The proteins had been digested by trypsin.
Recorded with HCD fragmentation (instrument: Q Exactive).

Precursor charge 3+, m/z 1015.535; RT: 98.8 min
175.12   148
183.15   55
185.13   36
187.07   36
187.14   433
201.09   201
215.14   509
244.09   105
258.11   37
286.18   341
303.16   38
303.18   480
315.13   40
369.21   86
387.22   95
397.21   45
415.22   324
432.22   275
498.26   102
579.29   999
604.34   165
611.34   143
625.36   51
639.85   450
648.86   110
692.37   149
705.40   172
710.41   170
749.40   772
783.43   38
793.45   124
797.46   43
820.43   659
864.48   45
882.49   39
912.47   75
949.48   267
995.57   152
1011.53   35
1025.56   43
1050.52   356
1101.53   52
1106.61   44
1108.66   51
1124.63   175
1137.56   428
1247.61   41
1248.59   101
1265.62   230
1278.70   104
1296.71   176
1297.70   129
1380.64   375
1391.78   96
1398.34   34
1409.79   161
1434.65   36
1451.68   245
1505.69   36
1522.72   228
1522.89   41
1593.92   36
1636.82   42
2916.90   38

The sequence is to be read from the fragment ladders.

A neutral mass of 3043.583 Da follows from the precursor at m/z 1015.535 with charge 3+.

From a start of water plus a proton (19.018), the y ions read from the C-terminal end:
y1 175.12: +156.10 = R
y2 303.18: +128.06 = Q
y3 432.22: +129.04 = E
y4 579.29: +147.07 = F
y5 692.37: +113.08 = L/I
y6 749.40: +57.03 = G
y7 820.43: +71.03 = A
y8 949.48: +129.05 = E
y9 1050.52: +101.04 = T
y10 1137.56: +87.04 = S
y11 1265.62: +128.06 = Q
y12 1380.64: +115.02 = D
y13 1451.68: +71.04 = A
y14 1522.72: +71.04 = A
Step from the last y ion to MH+: 1521.87 = unidentified residues

b ladder as read from the N-terminus, with a proton (1.007) as the base:
b2 215.14: +214.13 = a gap (could be L/I + T, in either order)
b3 286.18: +71.04 = A
b4 415.22: +129.04 = E
b6 625.36: +210.14 = a gap (could be L/I + P, in either order)
b8 783.43: +158.07 = a gap (could be A + S, or G + T, in either order)
b9 912.47: +129.04 = E
b10 1025.56: +113.09 = L/I
b11 1124.63: +99.07 = V
b13 1296.71: +172.08 = a gap (could be A + T, in either order)
b14 1409.79: +113.08 = L/I
b15 1522.89: +113.10 = L/I
b16 1593.92: +71.03 = A

Combined: [214.13]AE[210.14][158.07]ELV[172.08]LLAADQSTEAGLFEQR. These steps give only the mass of each gap. Each L may be isoleucine.

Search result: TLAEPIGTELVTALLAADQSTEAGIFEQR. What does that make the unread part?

TL accounts for the 214.13 gap (calc. 214.132).
PI accounts for the 210.14 gap (calc. 210.137).
GT accounts for the 158.07 gap (calc. 158.069).
TA accounts for the 172.08 gap (calc. 172.085).
Whole peptide: calculated 3043.571 Da, measured 3043.583.

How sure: near certain, 99%
Interpreted peaks: y1 (175.12) | y2 (303.18) | y3 (432.22) | y4 (579.29) | y5 (692.37) | y6 (749.40) | y7 (820.43) | y8 (949.48) | y9 (1050.52) | y10 (1137.56) | y11 (1265.62) | y12 (1380.64) | y13 (1451.68) | y14 (1522.72) | b2 (215.14) | b3 (286.18) | b4 (415.22) | b6 (625.36) | b8 (783.43) | b9 (912.47) | b10 (1025.56) | b11 (1124.63) | b13 (1296.71) | b14 (1409.79) | b15 (1522.89) | b16 (1593.92) | y11-H2O (1247.61) | y11-NH3 (1248.59) | y13-NH3 (1434.65) | y14-NH3 (1505.69) | b4-H2O (397.21) | b11-H2O (1106.61) | b13-H2O (1278.70) | b14-H2O (1391.78) | a2 (187.14) | a4 (387.22) | LA internal (185.13) | AD internal (187.07) | AE internal (201.09) | DQ internal (244.09) | EQ internal (258.11) | ADQ internal (315.13) | PIGT internal (369.21) | PIGTE internal (498.26) | PIGTEL internal (611.34)